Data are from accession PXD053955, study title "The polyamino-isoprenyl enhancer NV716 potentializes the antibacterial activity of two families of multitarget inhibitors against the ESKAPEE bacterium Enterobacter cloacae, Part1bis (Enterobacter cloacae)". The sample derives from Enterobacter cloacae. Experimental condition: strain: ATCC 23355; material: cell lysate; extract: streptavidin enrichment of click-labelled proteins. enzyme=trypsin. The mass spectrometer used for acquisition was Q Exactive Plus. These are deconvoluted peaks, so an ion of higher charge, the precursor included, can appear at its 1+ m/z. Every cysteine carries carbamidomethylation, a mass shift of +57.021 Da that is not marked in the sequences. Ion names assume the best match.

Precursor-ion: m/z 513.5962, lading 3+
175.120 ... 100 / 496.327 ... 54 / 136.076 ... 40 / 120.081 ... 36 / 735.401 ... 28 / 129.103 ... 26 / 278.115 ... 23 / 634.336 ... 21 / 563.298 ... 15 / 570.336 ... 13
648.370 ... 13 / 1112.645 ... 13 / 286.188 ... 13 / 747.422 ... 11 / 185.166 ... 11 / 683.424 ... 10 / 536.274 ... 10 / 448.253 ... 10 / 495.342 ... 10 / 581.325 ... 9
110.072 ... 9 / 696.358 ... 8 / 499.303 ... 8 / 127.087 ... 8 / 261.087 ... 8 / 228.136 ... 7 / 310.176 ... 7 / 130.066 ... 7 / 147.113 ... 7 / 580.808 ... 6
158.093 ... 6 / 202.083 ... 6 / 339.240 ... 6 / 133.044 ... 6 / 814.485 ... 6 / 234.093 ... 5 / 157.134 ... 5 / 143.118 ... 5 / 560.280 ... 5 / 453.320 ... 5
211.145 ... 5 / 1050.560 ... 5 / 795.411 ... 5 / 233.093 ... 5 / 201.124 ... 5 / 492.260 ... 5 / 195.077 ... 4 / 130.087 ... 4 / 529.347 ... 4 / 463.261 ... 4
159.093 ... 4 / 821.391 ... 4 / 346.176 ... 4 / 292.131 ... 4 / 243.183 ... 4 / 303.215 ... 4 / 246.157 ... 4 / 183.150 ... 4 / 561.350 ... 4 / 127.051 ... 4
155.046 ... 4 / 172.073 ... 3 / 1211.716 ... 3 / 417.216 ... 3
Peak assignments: 147.113: y1, 310.176: y2, 536.274: y4, 795.411: y6, 1050.560: y9, 129.103: y1-H2O, 130.087: y1-NH3, 580.808: y10-H2O^2, 133.044: a1, 234.093: a2, 136.076: Imm-Y
Best match: CTVQAALMKPEYK
Reliability: highly likely, 90%
Modified residues: only the fixed ones
Calculated monoisotopic mass: 1537.7633 Da
Precursor error: +2.3 ppm
Matched intensity: 17%
Backbone bonds with an ion: 5 of 12
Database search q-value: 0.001
Source protein: RutC family protein YoaB (HWQ14_14165, A0A7H8UFQ7)
Position in protein: 93-105
Species: Enterobacter cloacae
Stretches of unproven order: C1-Q4, A5-L7, M8-K9, P10-E11